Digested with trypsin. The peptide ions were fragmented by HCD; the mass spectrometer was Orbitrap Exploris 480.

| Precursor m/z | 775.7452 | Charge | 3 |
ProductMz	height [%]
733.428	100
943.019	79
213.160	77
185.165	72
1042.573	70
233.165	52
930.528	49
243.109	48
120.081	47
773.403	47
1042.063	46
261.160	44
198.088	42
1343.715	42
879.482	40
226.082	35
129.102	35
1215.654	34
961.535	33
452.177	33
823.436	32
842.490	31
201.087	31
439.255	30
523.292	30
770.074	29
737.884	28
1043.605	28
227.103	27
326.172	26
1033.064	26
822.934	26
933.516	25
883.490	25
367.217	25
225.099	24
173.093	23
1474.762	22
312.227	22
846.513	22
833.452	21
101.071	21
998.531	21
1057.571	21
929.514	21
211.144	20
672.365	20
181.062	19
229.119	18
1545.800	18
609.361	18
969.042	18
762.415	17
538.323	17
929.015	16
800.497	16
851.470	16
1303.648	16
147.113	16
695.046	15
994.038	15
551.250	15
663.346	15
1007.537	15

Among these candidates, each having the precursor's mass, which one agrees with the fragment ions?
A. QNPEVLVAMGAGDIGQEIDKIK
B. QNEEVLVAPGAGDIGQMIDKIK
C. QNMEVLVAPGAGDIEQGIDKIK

Which one? A, QNPEVLVAMGAGDIGQEIDKIK. Count the b and y ions that match: 16 for A, 3 for B and 8 for C.

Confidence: confident
Marked peaks:
  101.071 a1
  129.102 y1-H2O
  147.113 y1
  225.099 b2-H2O
  226.082 b2-NH3
  243.109 b2
  312.227 int VLV
  326.172 int PEV
  439.255 int PEVL
  452.177 b4-NH3
  538.323 int PEVLV
  551.250 b5-NH3
  609.361 int PEVLVA
  663.346 b6-H2O
  672.365 y13++
  695.046 y20+++
  737.884 y14++
  762.415 b7-H2O
  770.074 precursor-NH3+++
  773.403 y15++
  822.934 y16++
  823.436 y16++ iso1
  833.452 b8-H2O
  851.470 b8
  879.482 y17++
  929.015 y18++
  929.514 y18++ iso1
  930.528 y8
  1033.064 y20-H2O++
  1042.063 y20++
  1042.573 y20++ iso1
  1043.605 y9
  1215.654 y11
  1343.715 y13
  1474.762 y14
  1545.800 y15